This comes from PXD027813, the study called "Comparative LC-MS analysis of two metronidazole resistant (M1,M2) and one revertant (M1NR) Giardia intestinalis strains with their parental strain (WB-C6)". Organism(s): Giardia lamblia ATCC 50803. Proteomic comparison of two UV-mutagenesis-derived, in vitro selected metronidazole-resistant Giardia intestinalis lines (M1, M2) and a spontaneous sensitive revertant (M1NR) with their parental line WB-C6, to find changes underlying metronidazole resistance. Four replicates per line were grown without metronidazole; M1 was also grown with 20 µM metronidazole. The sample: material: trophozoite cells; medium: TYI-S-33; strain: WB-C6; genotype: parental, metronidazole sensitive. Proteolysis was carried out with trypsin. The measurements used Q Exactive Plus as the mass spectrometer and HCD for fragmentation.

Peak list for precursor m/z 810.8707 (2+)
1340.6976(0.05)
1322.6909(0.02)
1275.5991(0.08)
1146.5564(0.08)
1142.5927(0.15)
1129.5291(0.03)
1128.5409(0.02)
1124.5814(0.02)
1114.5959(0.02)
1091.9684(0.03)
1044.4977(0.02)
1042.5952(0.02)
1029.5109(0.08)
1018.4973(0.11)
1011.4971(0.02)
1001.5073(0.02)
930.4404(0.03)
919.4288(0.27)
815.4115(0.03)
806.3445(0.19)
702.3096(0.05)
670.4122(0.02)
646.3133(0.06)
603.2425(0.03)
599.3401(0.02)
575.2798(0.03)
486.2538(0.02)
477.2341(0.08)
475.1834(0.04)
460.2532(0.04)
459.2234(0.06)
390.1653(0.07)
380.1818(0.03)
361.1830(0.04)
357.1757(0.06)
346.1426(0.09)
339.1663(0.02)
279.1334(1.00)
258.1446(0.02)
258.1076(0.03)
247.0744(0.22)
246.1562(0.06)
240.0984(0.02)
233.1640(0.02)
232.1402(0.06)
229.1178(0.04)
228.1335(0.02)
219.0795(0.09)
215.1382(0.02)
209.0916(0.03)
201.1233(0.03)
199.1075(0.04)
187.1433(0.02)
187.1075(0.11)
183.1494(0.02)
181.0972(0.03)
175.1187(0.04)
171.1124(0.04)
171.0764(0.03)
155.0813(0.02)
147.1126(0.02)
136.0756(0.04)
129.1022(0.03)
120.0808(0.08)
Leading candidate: DMVEQVIC[Carbamidomethyl]ADVEGR, probability 99%
Mods: carbamidomethylation on C8
Formula: C65H109N19O25S2
Calculated mass: 1619.7283 Da
Intensity explained: 39%
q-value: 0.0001
Source protein: Alcohol dehydrogenase 3 (GL50803_0013350, A0A644F722)
Protein positions: 336-349
Organism: Giardia intestinalis
Precursor neutral mass: 1619.727 Da
Order not shown by the fragments: D1-M2
Marked peaks: 175.1187 -> y(1) | 219.0795 -> a(2) | 232.1402 -> y(2) | 247.0744 -> b(2) | 339.1663 -> int(VEQ-H2O) | 346.1426 -> b(3) | 357.1757 -> int(VEQ) | 361.1830 -> y(3) | 460.2532 -> y(4) | 475.1834 -> b(4) | 575.2798 -> y(5) | 603.2425 -> b(5) | 646.3133 -> y(6) | 702.3096 -> b(6) | 806.3445 -> y(7) | 919.4288 -> y(8) | 1018.4973 -> y(9) | 1128.5409 -> y(10)-H2O | 1129.5291 -> y(10)-NH3 | 1146.5564 -> y(10) | 1275.5991 -> y(11)